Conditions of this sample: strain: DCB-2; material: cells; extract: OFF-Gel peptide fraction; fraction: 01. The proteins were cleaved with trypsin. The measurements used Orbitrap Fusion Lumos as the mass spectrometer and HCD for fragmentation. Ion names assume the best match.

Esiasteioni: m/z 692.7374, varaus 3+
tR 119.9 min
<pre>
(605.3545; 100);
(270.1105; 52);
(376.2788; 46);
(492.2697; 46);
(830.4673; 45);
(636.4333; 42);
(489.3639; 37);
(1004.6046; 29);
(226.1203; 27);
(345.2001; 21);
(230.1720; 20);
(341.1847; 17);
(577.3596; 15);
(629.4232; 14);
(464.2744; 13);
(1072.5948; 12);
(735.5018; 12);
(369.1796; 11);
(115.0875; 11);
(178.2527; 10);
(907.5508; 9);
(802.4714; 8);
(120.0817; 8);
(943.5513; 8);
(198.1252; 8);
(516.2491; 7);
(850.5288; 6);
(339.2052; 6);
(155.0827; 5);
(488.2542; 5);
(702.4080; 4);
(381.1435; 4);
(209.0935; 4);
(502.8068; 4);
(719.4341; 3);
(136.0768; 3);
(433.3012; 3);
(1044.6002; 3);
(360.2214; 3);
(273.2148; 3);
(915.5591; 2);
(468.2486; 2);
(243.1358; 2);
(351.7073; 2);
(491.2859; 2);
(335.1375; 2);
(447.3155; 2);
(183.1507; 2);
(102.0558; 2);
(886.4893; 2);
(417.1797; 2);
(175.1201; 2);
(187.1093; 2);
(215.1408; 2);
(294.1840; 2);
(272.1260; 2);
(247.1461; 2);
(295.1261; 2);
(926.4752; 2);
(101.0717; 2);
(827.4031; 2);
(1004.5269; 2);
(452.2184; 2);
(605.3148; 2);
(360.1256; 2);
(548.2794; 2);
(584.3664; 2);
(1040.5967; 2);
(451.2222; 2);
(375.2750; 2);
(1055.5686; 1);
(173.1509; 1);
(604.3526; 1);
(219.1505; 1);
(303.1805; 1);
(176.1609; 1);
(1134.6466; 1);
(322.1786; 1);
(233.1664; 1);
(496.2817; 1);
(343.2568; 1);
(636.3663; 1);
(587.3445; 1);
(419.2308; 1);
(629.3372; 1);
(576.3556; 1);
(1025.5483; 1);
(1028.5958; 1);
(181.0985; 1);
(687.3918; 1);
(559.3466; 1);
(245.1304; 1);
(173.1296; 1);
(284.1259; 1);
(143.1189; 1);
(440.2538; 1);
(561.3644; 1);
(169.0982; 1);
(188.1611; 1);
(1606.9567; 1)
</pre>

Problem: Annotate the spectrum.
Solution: {"376.2788": "y1", "489.3639": "y2", "636.4333": "y3", "735.5018": "y4", "850.5288": "y5", "907.5508": "y6", "1004.6046": "y7", "502.8068": "y7++", "491.2859": "y11+++", "345.2001": "b1", "492.2697": "b2", "605.3545": "b3", "702.4080": "b4", "830.4673": "b5", "943.5513": "b6", "1072.5948": "b7", "587.3445": "b3-H2O", "1055.5686": "b7-NH3", "464.2744": "a2", "577.3596": "a3", "802.4714": "a5", "915.5591": "a6", "1044.6002": "a7", "155.0827": "internal-PG", "198.1252": "internal-PQ-CO", "215.1408": "internal-LE-CO", "219.1505": "internal-VF-CO", "226.1203": "internal-PQ", "243.1358": "internal-LE", "247.1461": "internal-VF", "270.1105": "internal-PGD", "272.1260": "internal-GDV", "284.1259": "internal-EPG", "339.2052": "internal-LPQ", "369.1796": "internal-PGDV", "468.2486": "internal-PQLE", "516.2491": "internal-PGDVF", "629.3372": "internal-PGDVFI", "101.0717": "Imm-Q", "102.0558": "Imm-E", "120.0817": "Imm-F", "230.1720": "tag ion"}

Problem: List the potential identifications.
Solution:
1. [+229.1629]-DFLPQLEPGDVFIK[+229.1629] | very high, 99%